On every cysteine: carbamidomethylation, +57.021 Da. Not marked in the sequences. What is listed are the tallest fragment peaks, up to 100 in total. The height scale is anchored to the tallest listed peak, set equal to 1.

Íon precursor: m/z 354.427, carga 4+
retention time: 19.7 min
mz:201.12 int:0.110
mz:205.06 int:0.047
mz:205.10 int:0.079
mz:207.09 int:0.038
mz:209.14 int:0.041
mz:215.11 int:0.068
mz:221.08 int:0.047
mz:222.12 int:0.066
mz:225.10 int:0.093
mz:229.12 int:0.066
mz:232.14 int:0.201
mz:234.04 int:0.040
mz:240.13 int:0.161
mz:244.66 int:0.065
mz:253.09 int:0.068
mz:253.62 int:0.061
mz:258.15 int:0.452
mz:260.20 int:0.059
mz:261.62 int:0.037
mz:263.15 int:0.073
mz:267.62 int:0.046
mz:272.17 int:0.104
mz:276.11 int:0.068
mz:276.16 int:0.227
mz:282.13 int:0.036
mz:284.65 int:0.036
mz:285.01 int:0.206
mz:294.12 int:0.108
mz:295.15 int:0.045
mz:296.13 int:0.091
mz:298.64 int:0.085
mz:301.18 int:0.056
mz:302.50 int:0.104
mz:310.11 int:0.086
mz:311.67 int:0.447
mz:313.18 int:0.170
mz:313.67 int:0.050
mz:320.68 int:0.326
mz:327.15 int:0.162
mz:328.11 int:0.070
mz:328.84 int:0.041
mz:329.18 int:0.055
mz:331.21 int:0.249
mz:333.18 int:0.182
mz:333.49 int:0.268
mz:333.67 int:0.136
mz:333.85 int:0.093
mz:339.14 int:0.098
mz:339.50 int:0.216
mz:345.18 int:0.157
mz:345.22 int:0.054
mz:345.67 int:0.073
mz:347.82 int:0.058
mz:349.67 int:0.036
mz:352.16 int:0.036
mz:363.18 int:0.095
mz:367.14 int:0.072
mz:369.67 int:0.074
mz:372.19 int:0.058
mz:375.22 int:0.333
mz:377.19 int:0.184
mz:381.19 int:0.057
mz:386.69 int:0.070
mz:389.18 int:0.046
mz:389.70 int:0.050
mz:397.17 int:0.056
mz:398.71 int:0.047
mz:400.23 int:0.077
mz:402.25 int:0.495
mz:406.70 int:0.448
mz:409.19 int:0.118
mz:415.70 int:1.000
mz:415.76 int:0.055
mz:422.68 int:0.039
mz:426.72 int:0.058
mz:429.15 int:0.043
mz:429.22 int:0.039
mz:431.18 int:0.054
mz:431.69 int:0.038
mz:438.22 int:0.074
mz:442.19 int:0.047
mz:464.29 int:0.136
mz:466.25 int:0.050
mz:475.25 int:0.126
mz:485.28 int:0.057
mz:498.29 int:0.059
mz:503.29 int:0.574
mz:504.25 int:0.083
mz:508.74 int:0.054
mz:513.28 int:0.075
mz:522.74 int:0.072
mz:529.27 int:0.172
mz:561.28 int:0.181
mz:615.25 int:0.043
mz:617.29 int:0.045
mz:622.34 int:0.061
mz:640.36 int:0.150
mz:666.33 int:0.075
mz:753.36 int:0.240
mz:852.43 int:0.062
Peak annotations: y2 (272.17), y3 (400.23), y4 (529.27), y5 (666.33), y5^2+ (333.67), y6 (753.36), y6^2+ (377.19), y7 (852.43), y7^2+ (426.72), y8^2+ (475.25), b4 (367.14), b6^2+ (282.13), y8-H2O^2+ (466.25), a4 (339.14)
Candidates:
  GGDHVPVSHEQPR, fairly confident
Intensity explained: 12%
Species: Homo sapiens
Observed mass: 1413.679 Da
Order not shown by the fragments: G1-H4, P12-R13

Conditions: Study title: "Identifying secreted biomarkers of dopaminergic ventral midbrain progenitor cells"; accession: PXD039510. Sample: Homo sapiens. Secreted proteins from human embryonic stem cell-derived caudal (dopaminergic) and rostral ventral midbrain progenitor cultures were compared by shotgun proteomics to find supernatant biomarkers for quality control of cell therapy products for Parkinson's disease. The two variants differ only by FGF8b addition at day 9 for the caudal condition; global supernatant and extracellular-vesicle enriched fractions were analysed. Recorded for this sample: method: label-free LC-MS/MS, Q Exactive HF-X. Enzymatic digestion was performed using trypsin. Fragmented using HCD.